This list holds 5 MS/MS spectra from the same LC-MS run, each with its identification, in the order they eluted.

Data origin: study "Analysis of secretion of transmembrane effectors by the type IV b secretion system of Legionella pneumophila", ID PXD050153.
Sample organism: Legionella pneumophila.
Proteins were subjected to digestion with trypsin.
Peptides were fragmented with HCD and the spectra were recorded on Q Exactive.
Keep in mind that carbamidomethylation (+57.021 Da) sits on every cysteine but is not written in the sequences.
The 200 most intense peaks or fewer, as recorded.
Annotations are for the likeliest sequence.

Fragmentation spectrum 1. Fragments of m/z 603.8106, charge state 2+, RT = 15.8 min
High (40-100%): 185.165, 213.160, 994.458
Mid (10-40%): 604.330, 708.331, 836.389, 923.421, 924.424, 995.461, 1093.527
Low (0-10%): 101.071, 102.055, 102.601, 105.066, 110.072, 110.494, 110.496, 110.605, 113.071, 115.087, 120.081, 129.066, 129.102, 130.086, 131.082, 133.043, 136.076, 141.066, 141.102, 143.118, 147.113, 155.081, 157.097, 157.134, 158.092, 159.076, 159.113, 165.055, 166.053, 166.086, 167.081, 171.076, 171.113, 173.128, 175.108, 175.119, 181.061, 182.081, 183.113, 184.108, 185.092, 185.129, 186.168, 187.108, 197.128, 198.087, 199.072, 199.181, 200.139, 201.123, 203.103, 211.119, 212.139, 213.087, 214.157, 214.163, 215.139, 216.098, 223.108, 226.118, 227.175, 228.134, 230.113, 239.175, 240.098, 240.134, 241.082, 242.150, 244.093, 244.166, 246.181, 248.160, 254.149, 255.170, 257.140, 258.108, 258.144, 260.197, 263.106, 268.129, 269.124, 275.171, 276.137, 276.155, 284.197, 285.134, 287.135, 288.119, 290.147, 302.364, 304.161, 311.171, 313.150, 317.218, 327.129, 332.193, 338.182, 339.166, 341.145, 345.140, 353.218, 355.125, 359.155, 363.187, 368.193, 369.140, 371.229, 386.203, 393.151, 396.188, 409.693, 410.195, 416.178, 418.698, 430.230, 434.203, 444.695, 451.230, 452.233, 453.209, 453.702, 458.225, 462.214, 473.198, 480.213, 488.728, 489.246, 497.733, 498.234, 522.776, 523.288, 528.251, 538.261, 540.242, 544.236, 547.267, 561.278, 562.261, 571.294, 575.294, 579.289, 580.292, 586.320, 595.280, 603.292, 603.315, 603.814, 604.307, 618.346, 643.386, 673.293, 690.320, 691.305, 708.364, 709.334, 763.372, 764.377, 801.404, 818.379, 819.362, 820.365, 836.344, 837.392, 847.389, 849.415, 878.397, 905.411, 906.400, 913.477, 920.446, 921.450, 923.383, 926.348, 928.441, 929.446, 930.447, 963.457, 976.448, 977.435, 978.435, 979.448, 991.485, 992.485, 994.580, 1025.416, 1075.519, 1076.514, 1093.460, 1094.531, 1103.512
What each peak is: [(175.119, "y_1"), (304.161, "y_2"), (451.230, "y_3"), (579.289, "y_4"), (708.331, "y_5"), (836.389, "y_6"), (418.698, "y_6^2"), (923.421, "y_7"), (462.214, "y_7^2"), (994.458, "y_8"), (497.733, "y_8^2"), (1093.527, "y_9"), (547.267, "y_9^2"), (213.160, "b_2"), (284.197, "b_3"), (371.229, "b_4"), (158.092, "y_1-17"), (287.135, "y_2-17"), (434.203, "y_3-17"), (561.278, "y_4-18"), (562.261, "y_4-17"), (690.320, "y_5-18"), (691.305, "y_5-17"), (818.379, "y_6-18"), (819.362, "y_6-17"), (409.693, "y_6-18^2"), (905.411, "y_7-18"), (906.400, "y_7-17"), (453.209, "y_7-18^2"), (453.702, "y_7-17^2"), (976.448, "y_8-18"), (977.435, "y_8-17"), (488.728, "y_8-18^2"), (1075.519, "y_9-18"), (538.261, "y_9-18^2"), (353.218, "b_4-18"), (185.165, "a_2"), (131.082, "int AS-28"), (141.066, "int AS-18"), (143.118, "int VA-28"), (159.076, "int AS"), (171.113, "int VA"), (198.087, "int SQ-18"), (216.098, "int SQ"), (230.113, "int QQ(+0.98)-28"), (240.134, "int VAS-18"), (258.108, "int QQ(+0.98)"), (258.144, "int VAS"), (327.129, "int SQQ(+0.98)-18"), (345.140, "int SQQ(+0.98)"), (386.203, "int VASQ"), (416.178, "int ASQQ(+0.98)"), (473.198, "int SQQ(+0.98)Q"), (101.071, "imm(Q)"), (102.055, "imm(E)"), (120.081, "imm(F)"), (186.168, "a_2+i"), (214.163, "b_2+i"), (410.195, "y_6-18^2+i"), (452.233, "y_3+i"), (580.292, "y_4+i"), (709.334, "y_5+i"), (820.365, "y_6-17+i"), (837.392, "y_6+i"), (924.424, "y_7+i"), (978.435, "y_8-17+i"), (995.461, "y_8+i"), (1076.514, "y_9-18+i"), (1094.531, "y_9+i")]
Suggested sequence: IVASQQ(+0.98)QFER (98%)
PTMs: deamidation on Q6 | Elemental formula: C52H83N15O18 | Calculated mass: 1205.6041 Da | Backbone bonds with an ion: 9 of 9 | Taxon: Legionella pneumophila | Residues the ladder does not order: none

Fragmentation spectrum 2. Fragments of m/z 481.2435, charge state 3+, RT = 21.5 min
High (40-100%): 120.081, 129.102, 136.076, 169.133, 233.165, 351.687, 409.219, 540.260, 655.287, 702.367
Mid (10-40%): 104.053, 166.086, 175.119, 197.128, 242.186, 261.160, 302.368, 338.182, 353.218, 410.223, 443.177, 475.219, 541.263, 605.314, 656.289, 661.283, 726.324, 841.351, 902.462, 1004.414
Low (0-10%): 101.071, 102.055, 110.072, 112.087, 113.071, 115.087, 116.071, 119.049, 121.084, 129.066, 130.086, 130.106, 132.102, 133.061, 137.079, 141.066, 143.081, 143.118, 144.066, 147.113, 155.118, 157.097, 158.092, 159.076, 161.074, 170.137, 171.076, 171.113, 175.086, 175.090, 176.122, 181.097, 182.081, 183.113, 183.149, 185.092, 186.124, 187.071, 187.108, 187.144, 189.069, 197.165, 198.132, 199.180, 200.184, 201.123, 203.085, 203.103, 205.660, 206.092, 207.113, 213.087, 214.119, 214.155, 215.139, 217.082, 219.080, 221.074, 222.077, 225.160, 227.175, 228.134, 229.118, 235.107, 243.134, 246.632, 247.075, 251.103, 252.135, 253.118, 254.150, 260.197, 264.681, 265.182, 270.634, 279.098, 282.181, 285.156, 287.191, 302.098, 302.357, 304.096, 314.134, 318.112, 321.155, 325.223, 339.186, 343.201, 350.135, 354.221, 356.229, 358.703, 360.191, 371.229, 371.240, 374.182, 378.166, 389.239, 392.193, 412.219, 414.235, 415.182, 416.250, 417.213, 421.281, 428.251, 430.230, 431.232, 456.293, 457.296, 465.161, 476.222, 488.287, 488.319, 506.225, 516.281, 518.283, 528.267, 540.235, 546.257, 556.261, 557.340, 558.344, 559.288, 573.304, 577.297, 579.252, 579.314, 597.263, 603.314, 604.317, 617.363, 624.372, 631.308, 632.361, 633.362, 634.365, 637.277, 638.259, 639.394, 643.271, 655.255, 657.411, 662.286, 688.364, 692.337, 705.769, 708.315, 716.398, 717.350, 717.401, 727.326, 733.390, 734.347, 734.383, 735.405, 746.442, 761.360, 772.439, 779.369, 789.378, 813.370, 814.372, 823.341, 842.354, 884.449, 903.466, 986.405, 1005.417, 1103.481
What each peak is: [(175.119, "y_1"), (338.182, "y_2"), (409.219, "y_3"), (540.260, "y_4"), (270.634, "y_4^2"), (655.287, "y_5"), (726.324, "y_6"), (841.351, "y_7"), (1004.414, "y_8"), (1103.481, "y_9"), (242.186, "b_2"), (716.398, "b_6"), (358.703, "b_6^2"), (902.462, "b_8"), (158.092, "y_1-17"), (321.155, "y_2-17"), (392.193, "y_3-17"), (637.277, "y_5-18"), (638.259, "y_5-17"), (708.315, "y_6-18"), (823.341, "y_7-18"), (986.405, "y_8-18"), (225.160, "b_2-17"), (421.281, "b_4-17"), (884.449, "b_8-18"), (302.098, "int DAD"), (318.112, "int ADM"), (325.223, "int KPV"), (350.135, "int YDA"), (360.191, "int PVY"), (378.166, "int VYD"), (465.161, "int YDAD"), (475.219, "int PVYD"), (488.287, "int KPVY"), (546.257, "int PVYDA"), (661.283, "int PVYDAD"), (104.053, "imm(M)"), (112.087, "imm(R-17)"), (136.076, "imm(Y)"), (137.079, "imm(Y)+i"), (176.122, "y_1+i"), (339.186, "y_2+i"), (410.223, "y_3+i"), (476.222, "int PVYD+i"), (541.263, "y_4+i"), (656.289, "y_5+i"), (662.286, "int PVYDAD+i"), (717.401, "b_6+i"), (727.326, "y_6+i"), (842.354, "y_7+i"), (903.466, "b_8+i"), (1005.417, "y_8+i")]
Suggested sequence: LKPVYDADMAYR (99%)
PTMs: none | Elemental formula: C65H100N16O19S | Calculated mass: 1440.7071 Da | Backbone bonds with an ion: 10 of 11 | Termini: one end was not made by the enzyme | Residues the ladder does not order: L1-K2

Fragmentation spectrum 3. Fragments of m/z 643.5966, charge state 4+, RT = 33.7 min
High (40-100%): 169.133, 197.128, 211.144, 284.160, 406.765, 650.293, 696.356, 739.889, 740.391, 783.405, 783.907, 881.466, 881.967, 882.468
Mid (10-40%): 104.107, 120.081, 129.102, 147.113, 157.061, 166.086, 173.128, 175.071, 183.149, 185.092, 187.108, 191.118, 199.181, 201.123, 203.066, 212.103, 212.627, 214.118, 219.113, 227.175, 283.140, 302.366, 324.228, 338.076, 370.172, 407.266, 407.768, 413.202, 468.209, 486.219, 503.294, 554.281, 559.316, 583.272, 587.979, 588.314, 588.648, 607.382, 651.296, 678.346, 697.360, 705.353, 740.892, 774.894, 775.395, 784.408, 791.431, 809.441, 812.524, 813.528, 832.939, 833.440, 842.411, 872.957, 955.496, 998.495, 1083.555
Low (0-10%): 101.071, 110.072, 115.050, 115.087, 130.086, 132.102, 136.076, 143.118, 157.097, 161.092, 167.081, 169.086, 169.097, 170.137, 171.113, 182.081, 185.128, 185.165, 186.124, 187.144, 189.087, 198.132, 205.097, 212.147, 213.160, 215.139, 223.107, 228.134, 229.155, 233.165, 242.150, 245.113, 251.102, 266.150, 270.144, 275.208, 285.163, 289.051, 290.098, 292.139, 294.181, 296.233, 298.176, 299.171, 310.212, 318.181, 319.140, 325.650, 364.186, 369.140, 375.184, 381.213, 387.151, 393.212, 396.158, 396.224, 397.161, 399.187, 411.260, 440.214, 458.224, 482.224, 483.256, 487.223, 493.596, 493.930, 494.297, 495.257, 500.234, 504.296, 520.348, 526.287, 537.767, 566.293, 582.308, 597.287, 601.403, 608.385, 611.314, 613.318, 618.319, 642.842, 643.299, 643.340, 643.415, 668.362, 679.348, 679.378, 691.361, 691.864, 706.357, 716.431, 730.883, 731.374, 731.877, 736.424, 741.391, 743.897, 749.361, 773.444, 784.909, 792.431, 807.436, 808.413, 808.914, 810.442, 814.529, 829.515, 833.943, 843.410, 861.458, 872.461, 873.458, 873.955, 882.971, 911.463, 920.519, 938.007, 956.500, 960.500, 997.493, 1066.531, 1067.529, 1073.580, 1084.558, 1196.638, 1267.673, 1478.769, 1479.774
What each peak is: [(147.113, "y_1"), (275.208, "y_2"), (503.294, "y_4"), (618.319, "y_5"), (705.353, "y_6"), (842.411, "y_7"), (955.496, "y_8"), (1083.555, "y_9"), (1196.638, "y_10"), (1267.673, "y_11"), (691.361, "y_12^2"), (1478.769, "y_13"), (739.889, "y_13^2"), (493.596, "y_13^3"), (783.405, "y_14^2"), (832.939, "y_15^2"), (881.466, "y_16^2"), (587.979, "y_16^3"), (938.007, "y_17^2"), (203.066, "b_2"), (290.098, "b_3"), (387.151, "b_4"), (486.219, "b_5"), (583.272, "b_6"), (696.356, "b_7"), (809.441, "b_8"), (129.102, "y_1-18"), (130.086, "y_1-17"), (1066.531, "y_9-17"), (730.883, "y_13-18^2"), (731.374, "y_13-17^2"), (774.894, "y_14-17^2"), (872.461, "y_16-18^2"), (872.957, "y_16-17^2"), (369.140, "b_4-18"), (468.209, "b_5-18"), (678.346, "b_7-18"), (791.431, "b_8-18"), (175.071, "a_2"), (458.224, "a_5"), (668.362, "a_7"), (643.340, "precursor^4"), (157.097, "int SP-28"), (167.081, "int SP-18"), (169.097, "int VS-18"), (169.133, "int PV-28"), (183.149, "int PL-28"), (185.092, "int SP"), (185.128, "int AI"), (187.108, "int VS"), (197.128, "int PV"), (199.181, "int LI-28"), (211.144, "int PL"), (212.103, "int PN"), (227.175, "int LI"), (242.150, "int IQ"), (266.150, "int SPV-18"), (283.140, "int PNA"), (284.160, "int SPV"), (294.181, "int PVP"), (299.171, "int NAI"), (310.212, "int VPL"), (324.228, "int PLI"), (370.172, "int SPNA"), (381.213, "int SPVP"), (396.224, "int PNAI"), (399.187, "int DSPV"), (407.266, "int PVPL"), (495.257, "int PVSPN"), (520.348, "int PVPLI"), (566.293, "int PVSPNA"), (607.382, "int PLIPVS"), (101.071, "imm(Q)"), (110.072, "imm(H)"), (170.137, "int PV-28+i"), (198.132, "int PV+i"), (212.147, "int PL+i"), (285.163, "int SPV+i"), (487.223, "b_5+i"), (493.930, "y_13^3+i"), (504.296, "y_4+i"), (588.314, "y_16^3+i"), (588.648, "y_16^3+2i"), (608.385, "int PLIPVS+i"), (679.348, "b_7-18+i"), (691.864, "y_12^2+i"), (697.360, "b_7+i"), (706.357, "y_6+i"), (731.877, "y_13-17^2+i"), (740.391, "y_13^2+i"), (740.892, "y_13^2+2i"), (741.391, "y_13^2+3i"), (775.395, "y_14-17^2+i"), (783.907, "y_14^2+i"), (784.408, "y_14^2+2i"), (784.909, "y_14^2+3i"), (792.431, "b_8-18+i"), (810.442, "b_8+i"), (833.440, "y_15^2+i"), (833.943, "y_15^2+2i"), (843.410, "y_7+i"), (873.458, "y_16-17^2+i"), (873.955, "y_16-17^2+2i"), (881.967, "y_16^2+i"), (882.468, "y_16^2+2i"), (882.971, "y_16^2+3i"), (956.500, "y_8+i"), (1067.529, "y_9-17+i"), (1084.558, "y_9+i"), (1479.774, "y_13+i")]
Suggested sequence: SDSPVPLIPVSPNAIQLHSDNNKK with an M+1 precursor (99%)
PTMs: none | Elemental formula: C112H184N32O37 | Calculated mass: 2569.3500 Da | Backbone bonds with an ion: 21 of 23 | Residues the ladder does not order: S1-D2

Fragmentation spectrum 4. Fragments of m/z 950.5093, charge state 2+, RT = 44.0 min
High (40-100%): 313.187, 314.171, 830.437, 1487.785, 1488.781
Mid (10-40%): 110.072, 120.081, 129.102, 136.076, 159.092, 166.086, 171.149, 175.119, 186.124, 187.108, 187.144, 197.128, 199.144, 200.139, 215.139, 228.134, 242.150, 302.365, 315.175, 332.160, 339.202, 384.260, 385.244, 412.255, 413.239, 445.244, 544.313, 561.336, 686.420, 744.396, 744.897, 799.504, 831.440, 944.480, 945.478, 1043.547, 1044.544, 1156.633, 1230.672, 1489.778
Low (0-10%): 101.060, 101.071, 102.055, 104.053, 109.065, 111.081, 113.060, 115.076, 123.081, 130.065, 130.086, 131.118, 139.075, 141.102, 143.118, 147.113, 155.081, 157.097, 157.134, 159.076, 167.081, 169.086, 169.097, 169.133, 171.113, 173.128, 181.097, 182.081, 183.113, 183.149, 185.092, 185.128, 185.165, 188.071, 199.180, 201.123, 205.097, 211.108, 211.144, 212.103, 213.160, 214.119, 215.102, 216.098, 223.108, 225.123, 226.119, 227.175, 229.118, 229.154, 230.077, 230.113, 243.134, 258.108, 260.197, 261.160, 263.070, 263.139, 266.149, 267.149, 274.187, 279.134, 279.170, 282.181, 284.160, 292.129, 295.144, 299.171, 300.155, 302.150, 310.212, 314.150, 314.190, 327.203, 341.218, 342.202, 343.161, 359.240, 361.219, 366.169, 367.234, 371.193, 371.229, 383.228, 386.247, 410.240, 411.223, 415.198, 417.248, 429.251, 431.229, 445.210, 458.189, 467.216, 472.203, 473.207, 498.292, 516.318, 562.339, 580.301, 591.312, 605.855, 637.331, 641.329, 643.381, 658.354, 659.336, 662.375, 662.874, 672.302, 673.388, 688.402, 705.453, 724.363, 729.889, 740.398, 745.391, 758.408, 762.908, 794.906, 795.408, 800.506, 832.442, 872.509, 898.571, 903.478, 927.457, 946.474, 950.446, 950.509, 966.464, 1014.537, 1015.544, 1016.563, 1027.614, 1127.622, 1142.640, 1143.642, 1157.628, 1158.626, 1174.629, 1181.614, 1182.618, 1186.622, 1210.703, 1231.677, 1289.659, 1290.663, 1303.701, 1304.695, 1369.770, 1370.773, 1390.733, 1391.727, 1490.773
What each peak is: [(175.119, "y_1"), (274.187, "y_2"), (361.219, "y_3"), (561.336, "y_5"), (830.437, "y_8"), (944.480, "y_9"), (1043.547, "y_10"), (1156.633, "y_11"), (1303.701, "y_12"), (1390.733, "y_13"), (1487.785, "y_14"), (199.144, "b_2"), (314.171, "b_3"), (413.239, "b_4"), (744.396, "b_7"), (544.313, "y_5-17"), (658.354, "y_6-18"), (659.336, "y_6-17"), (927.457, "y_9-17"), (580.301, "b_6-17"), (171.149, "a_2"), (385.244, "a_4"), (950.509, "precursor^2"), (266.149, "int VPS-18"), (284.160, "int VPS"), (314.150, "int PSF-18"), (327.203, "int LVN"), (332.160, "int PSF"), (411.223, "int VN(+0.98)VP"), (431.229, "int VPSF"), (445.244, "int PSFL"), (120.081, "imm(F)"), (315.175, "b_3+i"), (386.247, "a_4+i"), (562.339, "y_5+i"), (831.440, "y_8+i"), (832.442, "y_8+2i"), (945.478, "y_9+i"), (946.474, "y_9+2i"), (1044.544, "y_10+i"), (1157.628, "y_11+i"), (1158.626, "y_11+2i"), (1304.695, "y_12+i"), (1391.727, "y_13+i"), (1488.781, "y_14+i"), (1489.778, "y_14+2i"), (1490.773, "y_14+3i")]
Suggested sequence: VVN(+0.98)VPSFLVNPGDTVSVR (95%)
PTMs: deamidation on N3 | Elemental formula: C85H138N22O27 | Calculated mass: 1899.0102 Da | Backbone bonds with an ion: 13 of 17 | Taxon: Legionella pneumophila | Residues the ladder does not order: P11-D13, T14-V15

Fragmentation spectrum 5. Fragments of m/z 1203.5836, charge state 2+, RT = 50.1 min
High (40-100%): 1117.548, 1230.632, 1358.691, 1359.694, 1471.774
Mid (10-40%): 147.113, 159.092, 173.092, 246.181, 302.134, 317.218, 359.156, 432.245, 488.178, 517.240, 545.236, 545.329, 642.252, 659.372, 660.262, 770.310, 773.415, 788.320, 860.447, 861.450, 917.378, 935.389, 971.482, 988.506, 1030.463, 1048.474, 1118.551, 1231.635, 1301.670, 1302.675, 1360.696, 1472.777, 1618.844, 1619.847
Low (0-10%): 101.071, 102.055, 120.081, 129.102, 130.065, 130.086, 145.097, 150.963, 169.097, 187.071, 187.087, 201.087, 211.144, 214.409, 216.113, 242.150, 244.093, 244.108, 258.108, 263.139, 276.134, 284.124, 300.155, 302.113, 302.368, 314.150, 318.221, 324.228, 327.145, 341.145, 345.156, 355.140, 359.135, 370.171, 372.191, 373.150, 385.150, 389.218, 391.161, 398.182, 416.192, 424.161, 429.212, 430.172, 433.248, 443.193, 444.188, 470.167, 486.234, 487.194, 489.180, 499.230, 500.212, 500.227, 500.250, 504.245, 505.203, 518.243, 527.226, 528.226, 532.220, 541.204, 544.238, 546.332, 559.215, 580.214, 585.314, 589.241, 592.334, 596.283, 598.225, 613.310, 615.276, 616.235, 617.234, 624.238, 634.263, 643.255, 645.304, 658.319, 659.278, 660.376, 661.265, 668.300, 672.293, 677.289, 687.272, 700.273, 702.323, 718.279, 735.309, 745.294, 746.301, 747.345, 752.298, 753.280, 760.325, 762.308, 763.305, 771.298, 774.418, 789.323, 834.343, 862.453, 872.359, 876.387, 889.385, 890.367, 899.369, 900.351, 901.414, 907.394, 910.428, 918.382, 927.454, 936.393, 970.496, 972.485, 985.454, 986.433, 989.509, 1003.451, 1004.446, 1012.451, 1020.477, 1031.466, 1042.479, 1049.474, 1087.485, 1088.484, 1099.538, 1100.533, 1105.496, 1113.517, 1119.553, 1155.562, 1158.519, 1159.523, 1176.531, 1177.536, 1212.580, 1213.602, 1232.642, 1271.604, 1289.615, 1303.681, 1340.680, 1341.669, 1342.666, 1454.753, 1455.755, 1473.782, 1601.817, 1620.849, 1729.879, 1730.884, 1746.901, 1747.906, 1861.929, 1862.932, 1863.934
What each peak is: [(147.113, "y_1"), (246.181, "y_2"), (317.218, "y_3"), (432.245, "y_4"), (545.329, "y_5"), (659.372, "y_6"), (773.415, "y_7"), (860.447, "y_8"), (988.506, "y_9"), (1117.548, "y_10"), (1230.632, "y_11"), (1301.670, "y_12"), (1358.691, "y_13"), (1471.774, "y_14"), (1618.844, "y_15"), (1746.901, "y_16"), (1861.929, "y_17"), (173.092, "b_2"), (302.134, "b_3"), (359.156, "b_4"), (545.236, "b_5"), (660.262, "b_6"), (788.320, "b_7"), (935.389, "b_8"), (1048.474, "b_9"), (1105.496, "b_10"), (1176.531, "b_11"), (1289.615, "b_12"), (129.102, "y_1-18"), (130.086, "y_1-17"), (970.496, "y_9-18"), (971.482, "y_9-17"), (1099.538, "y_10-18"), (1213.602, "y_11-17"), (1340.680, "y_13-18"), (1341.669, "y_13-17"), (1454.753, "y_14-17"), (1601.817, "y_15-17"), (1729.879, "y_16-17"), (284.124, "b_3-18"), (341.145, "b_4-18"), (527.226, "b_5-18"), (642.252, "b_6-18"), (770.310, "b_7-18"), (771.298, "b_7-17"), (917.378, "b_8-18"), (1030.463, "b_9-18"), (1087.485, "b_10-18"), (1158.519, "b_11-18"), (1271.604, "b_12-18"), (145.097, "a_2"), (517.240, "a_5"), (760.325, "a_7"), (907.394, "a_8"), (1020.477, "a_9"), (187.071, "int EG"), (201.087, "int AE"), (216.113, "int GW-28"), (242.150, "int LGA"), (244.093, "int DQ"), (244.108, "int GW"), (258.108, "int EQ"), (276.134, "int QF"), (300.155, "int LDA"), (302.113, "int WD"), (355.140, "int EGW-18"), (359.135, "int GWD"), (373.150, "int EGW"), (389.218, "int QFL"), (391.161, "int DQF"), (429.212, "int SNNL"), (430.172, "int WDQ"), (444.188, "int AEGW"), (487.194, "int GWDQ"), (488.178, "int EGWD"), (504.245, "int DQFL"), (101.071, "imm(Q)"), (102.055, "imm(E)"), (120.081, "imm(F)"), (159.092, "imm(W)"), (318.221, "y_3+i"), (433.248, "y_4+i"), (489.180, "int EGWD+i"), (518.243, "a_5+i"), (528.226, "b_5-18+i"), (546.332, "y_5+i"), (643.255, "b_6-18+i"), (660.376, "y_6+i"), (661.265, "b_6+i"), (774.418, "y_7+i"), (789.323, "b_7+i"), (861.450, "y_8+i"), (862.453, "y_8+2i"), (918.382, "b_8-18+i"), (936.393, "b_8+i"), (972.485, "y_9-17+i"), (989.509, "y_9+i"), (1031.466, "b_9-18+i"), (1049.474, "b_9+i"), (1088.484, "b_10-18+i"), (1100.533, "y_10-18+i"), (1118.551, "y_10+i"), (1119.553, "y_10+2i"), (1159.523, "b_11-18+i"), (1177.536, "b_11+i"), (1231.635, "y_11+i"), (1232.642, "y_11+2i"), (1302.675, "y_12+i"), (1303.681, "y_12+2i"), (1342.666, "y_13-17+i"), (1359.694, "y_13+i"), (1360.696, "y_13+2i"), (1455.755, "y_14-17+i"), (1472.777, "y_14+i"), (1473.782, "y_14+2i"), (1619.847, "y_15+i"), (1620.849, "y_15+2i"), (1730.884, "y_16-17+i"), (1747.906, "y_16+i"), (1862.932, "y_17+i"), (1863.934, "y_17+2i")]
Suggested sequence: TAEGWDQFLGALEQSNNLDAVK (99%)
PTMs: none | Elemental formula: C105H160N28O37 | Calculated mass: 2405.1499 Da | Backbone bonds with an ion: 20 of 21 | Termini: one end was not made by the enzyme | Residues the ladder does not order: T1-A2